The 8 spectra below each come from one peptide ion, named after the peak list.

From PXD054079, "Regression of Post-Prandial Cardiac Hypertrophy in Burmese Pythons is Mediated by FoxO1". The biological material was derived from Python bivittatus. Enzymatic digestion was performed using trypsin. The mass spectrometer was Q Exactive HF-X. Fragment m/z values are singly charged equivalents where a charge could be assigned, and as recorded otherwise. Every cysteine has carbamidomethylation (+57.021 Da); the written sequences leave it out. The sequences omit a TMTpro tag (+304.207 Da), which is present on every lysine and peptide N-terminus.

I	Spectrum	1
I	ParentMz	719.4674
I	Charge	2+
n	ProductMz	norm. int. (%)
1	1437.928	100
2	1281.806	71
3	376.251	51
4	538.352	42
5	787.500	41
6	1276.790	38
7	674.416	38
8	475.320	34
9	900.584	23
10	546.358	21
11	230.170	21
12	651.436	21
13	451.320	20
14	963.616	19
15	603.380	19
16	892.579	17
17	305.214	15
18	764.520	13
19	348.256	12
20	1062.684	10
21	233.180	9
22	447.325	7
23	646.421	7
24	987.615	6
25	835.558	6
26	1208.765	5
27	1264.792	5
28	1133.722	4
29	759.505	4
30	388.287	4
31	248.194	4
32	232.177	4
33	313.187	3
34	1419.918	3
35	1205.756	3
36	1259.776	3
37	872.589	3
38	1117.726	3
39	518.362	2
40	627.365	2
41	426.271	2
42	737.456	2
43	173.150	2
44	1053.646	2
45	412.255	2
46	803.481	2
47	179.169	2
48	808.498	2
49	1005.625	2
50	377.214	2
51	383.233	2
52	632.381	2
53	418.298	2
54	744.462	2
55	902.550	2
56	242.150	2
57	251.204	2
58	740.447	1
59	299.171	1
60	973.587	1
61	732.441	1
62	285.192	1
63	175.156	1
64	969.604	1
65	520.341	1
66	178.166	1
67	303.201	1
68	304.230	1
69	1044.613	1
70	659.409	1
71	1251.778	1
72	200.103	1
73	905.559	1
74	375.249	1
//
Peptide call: AVAGALISK
Probability: 99%
Monoisotopic mass: 1436.9212 Da | Precursor mass error: -0.7 ppm | Residues whose order the peaks leave open: none
Identified fragments: [(200.10, "int(AGA)"), (242.15, "int(GAL)"), (299.17, "int(VAGA)"), (305.21, "cleaved tag"), (313.19, "int(AGAL)"), (348.26, "a1"), (376.25, "b1"), (447.33, "a2"), (451.32, "y1"), (475.32, "b2"), (518.36, "a3"), (520.34, "y2-H2O"), (538.35, "y2"), (546.36, "b3"), (603.38, "b4"), (646.42, "a5"), (651.44, "y3"), (674.42, "b5"), (759.51, "a6"), (764.52, "y4"), (787.50, "b6"), (835.56, "y5"), (872.59, "a7"), (892.58, "y6"), (900.58, "b7"), (963.62, "y7"), (969.60, "b8-H2O"), (987.62, "b8"), (1062.68, "y8"), (1437.93, "prec")]

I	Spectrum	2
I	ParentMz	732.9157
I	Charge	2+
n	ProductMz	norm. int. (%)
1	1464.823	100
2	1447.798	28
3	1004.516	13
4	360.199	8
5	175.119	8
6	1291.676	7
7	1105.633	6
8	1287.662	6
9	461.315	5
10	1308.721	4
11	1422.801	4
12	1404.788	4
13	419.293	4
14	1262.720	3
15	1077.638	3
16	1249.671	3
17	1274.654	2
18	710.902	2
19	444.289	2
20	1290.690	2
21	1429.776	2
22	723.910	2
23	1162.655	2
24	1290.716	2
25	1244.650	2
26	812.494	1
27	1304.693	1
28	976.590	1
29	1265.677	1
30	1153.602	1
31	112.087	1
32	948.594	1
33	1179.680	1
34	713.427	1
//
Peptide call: RPTAVFEGQR
Probability: 99%
Monoisotopic mass: 1463.8170 Da | Precursor mass error: -0.1 ppm | Residues whose order the peaks leave open: P2-F6
Identified fragments: [(112.09, "Imm-R-NH3"), (175.12, "y1"), (360.20, "y3"), (461.32, "b1"), (713.43, "b4-NH3"), (723.91, "prec-H2O^2+"), (812.49, "b5-NH3"), (948.59, "a6"), (976.59, "b6"), (1004.52, "y9"), (1077.64, "a7"), (1105.63, "b7"), (1162.66, "b8"), (1262.72, "a9"), (1290.72, "b9"), (1464.82, "prec")]

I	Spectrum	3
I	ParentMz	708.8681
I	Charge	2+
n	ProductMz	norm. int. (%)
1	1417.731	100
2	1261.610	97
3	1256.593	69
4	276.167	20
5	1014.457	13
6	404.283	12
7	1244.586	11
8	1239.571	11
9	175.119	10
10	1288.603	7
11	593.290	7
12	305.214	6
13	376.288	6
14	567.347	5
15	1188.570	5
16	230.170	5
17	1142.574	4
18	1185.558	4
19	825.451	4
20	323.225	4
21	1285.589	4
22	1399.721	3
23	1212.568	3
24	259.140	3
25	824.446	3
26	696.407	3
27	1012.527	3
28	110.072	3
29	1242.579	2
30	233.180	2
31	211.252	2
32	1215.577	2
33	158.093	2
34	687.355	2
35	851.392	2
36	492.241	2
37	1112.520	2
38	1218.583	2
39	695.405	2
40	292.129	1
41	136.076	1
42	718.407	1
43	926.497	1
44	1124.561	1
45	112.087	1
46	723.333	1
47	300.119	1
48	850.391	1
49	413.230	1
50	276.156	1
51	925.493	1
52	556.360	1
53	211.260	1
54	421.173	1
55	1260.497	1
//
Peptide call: VYQETSETR
Probability: 99%
Monoisotopic mass: 1415.7217 Da | Precursor mass error: -0.0 ppm | Residues whose order the peaks leave open: none
Identified fragments: [(112.09, "Imm-R-NH3"), (136.08, "Imm-Y"), (158.09, "y1-NH3"), (175.12, "y1"), (259.14, "y2-NH3"), (276.17, "y2"), (305.21, "cleaved tag"), (376.29, "a1"), (404.28, "b1"), (492.24, "y4"), (567.35, "b2"), (593.29, "y5"), (695.41, "b3"), (824.45, "b4"), (850.39, "y7"), (925.49, "b5"), (926.50, "b5 isotope"), (1012.53, "b6")]

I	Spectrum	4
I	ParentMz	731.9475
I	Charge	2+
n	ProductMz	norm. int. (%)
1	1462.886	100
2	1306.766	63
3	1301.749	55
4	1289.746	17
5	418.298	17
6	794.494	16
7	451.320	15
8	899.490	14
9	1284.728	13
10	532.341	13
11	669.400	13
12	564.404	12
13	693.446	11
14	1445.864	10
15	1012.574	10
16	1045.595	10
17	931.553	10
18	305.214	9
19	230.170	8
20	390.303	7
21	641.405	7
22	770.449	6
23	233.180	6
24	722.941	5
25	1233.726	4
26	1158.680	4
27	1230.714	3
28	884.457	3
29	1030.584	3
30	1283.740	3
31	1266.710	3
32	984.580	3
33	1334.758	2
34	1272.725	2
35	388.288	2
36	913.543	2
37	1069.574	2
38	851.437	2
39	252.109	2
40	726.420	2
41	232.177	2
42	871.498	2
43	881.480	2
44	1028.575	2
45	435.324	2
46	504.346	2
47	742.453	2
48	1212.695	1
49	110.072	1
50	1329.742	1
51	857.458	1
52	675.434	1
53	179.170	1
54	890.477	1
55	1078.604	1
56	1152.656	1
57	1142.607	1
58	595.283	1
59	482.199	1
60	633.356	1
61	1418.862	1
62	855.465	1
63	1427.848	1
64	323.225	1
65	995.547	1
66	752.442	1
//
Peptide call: LNHTELK
Probability: 99%
Monoisotopic mass: 1461.8801 Da | Precursor mass error: +0.3 ppm | Residues whose order the peaks leave open: none
Identified fragments: [(110.07, "Imm-H"), (305.21, "cleaved tag"), (390.30, "a1"), (418.30, "b1"), (451.32, "y1"), (482.20, "int(NHTE)"), (504.35, "a2"), (532.34, "b2"), (564.40, "y2"), (641.41, "a3"), (669.40, "b3"), (675.43, "y3-H2O"), (693.45, "y3"), (722.94, "prec-H2O^2+"), (742.45, "a4"), (752.44, "b4-H2O"), (770.45, "b4"), (794.49, "y4"), (871.50, "a5"), (881.48, "b5-H2O"), (899.49, "b5"), (913.54, "y5-H2O"), (931.55, "y5"), (984.58, "a6"), (995.55, "b6-NH3"), (1012.57, "b6"), (1028.58, "y6-NH3"), (1045.60, "y6"), (1462.89, "prec")]

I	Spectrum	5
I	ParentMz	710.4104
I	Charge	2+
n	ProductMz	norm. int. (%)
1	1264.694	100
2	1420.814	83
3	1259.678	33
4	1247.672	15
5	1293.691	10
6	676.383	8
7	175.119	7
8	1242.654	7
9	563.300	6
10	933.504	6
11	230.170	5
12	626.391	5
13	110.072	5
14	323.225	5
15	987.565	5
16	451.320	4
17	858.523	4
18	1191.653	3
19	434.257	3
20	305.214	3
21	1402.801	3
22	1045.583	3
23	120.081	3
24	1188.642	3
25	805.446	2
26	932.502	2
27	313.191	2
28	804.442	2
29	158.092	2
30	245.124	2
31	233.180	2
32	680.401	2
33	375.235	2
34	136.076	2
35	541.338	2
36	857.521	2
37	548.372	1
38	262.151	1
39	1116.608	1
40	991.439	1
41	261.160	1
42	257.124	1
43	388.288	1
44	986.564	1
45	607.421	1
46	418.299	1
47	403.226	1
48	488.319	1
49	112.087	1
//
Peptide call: EEIQQLLSR
Probability: 90%
Monoisotopic mass: 1418.8054 Da | Precursor mass error: +0.6 ppm | Residues whose order the peaks leave open: none
Identified fragments: [(112.09, "Imm-R-NH3"), (158.09, "y1-NH3"), (175.12, "y1"), (245.12, "y2-NH3"), (262.15, "y2"), (305.21, "cleaved tag"), (375.24, "y3"), (434.26, "b1"), (488.32, "y4"), (563.30, "b2"), (676.38, "b3"), (804.44, "b4"), (857.52, "y7"), (932.50, "b5"), (986.56, "y8"), (1045.58, "b6")]

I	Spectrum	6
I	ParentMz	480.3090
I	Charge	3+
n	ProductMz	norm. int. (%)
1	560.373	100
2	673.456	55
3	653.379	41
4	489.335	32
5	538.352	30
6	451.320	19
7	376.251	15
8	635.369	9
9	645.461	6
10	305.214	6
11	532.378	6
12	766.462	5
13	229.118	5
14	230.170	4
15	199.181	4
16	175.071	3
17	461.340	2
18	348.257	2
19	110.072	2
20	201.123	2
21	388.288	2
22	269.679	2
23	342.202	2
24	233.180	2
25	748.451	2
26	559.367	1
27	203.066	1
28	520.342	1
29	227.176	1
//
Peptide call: ALALIDSK
Probability: 99%
Monoisotopic mass: 1437.9052 Da | Precursor mass error: -0.0 ppm | Residues whose order the peaks leave open: none
Identified fragments: [(175.07, "int(DS-CO)"), (199.18, "int(LI-CO)"), (201.12, "int(ID-CO)"), (203.07, "int(DS)"), (227.18, "int(LI)"), (229.12, "int(ID)"), (269.68, "y2^2+"), (305.21, "cleaved tag"), (342.20, "int(LID)"), (348.26, "a1"), (376.25, "b1"), (451.32, "y1"), (461.34, "a2"), (489.34, "b2"), (520.34, "y2-H2O"), (532.38, "a3"), (538.35, "y2"), (560.37, "b3"), (635.37, "y3-H2O"), (645.46, "a4"), (653.38, "y3"), (673.46, "b4"), (748.45, "y4-H2O"), (766.46, "y4")]

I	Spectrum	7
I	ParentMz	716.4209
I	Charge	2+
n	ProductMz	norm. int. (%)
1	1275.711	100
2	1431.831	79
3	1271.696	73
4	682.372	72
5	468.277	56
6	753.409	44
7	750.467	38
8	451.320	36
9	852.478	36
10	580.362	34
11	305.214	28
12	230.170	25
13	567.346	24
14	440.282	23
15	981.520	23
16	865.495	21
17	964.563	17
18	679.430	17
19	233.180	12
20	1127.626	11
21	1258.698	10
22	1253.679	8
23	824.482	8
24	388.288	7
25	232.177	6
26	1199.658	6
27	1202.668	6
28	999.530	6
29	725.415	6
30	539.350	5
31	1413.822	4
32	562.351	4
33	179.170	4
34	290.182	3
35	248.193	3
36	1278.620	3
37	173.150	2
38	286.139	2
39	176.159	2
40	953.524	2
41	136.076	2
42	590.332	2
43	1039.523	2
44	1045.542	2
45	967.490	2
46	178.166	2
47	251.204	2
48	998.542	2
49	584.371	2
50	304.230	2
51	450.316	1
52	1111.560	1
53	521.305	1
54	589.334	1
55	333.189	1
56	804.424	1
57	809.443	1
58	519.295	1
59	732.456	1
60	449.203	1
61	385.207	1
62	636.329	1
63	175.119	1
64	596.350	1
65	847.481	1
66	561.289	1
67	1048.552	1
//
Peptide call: YVDAVEK
Probability: 99%
Monoisotopic mass: 1430.8266 Da | Precursor mass error: +0.4 ppm | Residues whose order the peaks leave open: none
Identified fragments: [(136.08, "Imm-Y"), (286.14, "int(VDA)"), (305.21, "cleaved tag"), (385.21, "int(VDAV)"), (440.28, "a1"), (451.32, "y1"), (468.28, "b1"), (539.35, "a2"), (562.35, "y2-H2O"), (567.35, "b2"), (580.36, "y2"), (679.43, "y3"), (682.37, "b3"), (725.42, "a4"), (732.46, "y4-H2O"), (750.47, "y4"), (753.41, "b4"), (824.48, "a5"), (847.48, "y5-H2O"), (852.48, "b5"), (865.50, "y5"), (953.52, "a6"), (964.56, "y6"), (981.52, "b6"), (1431.83, "prec")]

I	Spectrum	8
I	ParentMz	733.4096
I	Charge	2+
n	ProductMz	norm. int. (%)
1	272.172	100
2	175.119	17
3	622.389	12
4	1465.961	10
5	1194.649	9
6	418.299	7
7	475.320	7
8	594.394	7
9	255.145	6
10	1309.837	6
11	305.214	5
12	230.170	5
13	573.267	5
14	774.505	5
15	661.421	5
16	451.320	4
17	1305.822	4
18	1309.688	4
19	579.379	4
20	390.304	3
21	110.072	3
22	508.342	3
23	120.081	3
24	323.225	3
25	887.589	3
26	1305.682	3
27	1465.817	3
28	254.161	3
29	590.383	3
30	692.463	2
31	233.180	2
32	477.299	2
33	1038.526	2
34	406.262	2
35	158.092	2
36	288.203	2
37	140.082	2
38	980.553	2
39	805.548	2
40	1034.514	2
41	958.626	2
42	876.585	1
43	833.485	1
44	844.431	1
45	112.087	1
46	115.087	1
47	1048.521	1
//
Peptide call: LGFPGGFVDPR
Probability: 99%
Monoisotopic mass: 1464.8050 Da | Precursor mass error: -0.2 ppm | Residues whose order the peaks leave open: P4-G6, V8-D9
Identified fragments: [(112.09, "Imm-R-NH3"), (120.08, "Imm-F"), (158.09, "y1-NH3"), (175.12, "y1"), (254.16, "y2-H2O"), (255.15, "y2-NH3"), (272.17, "y2"), (305.21, "cleaved tag"), (390.30, "a1"), (418.30, "b1"), (475.32, "b2"), (573.27, "int(PGGFVD)"), (594.39, "a3"), (622.39, "b3"), (833.49, "b6"), (844.43, "y8"), (980.55, "b7"), (1048.52, "y10"), (1194.65, "b9"), (1465.82, "prec")]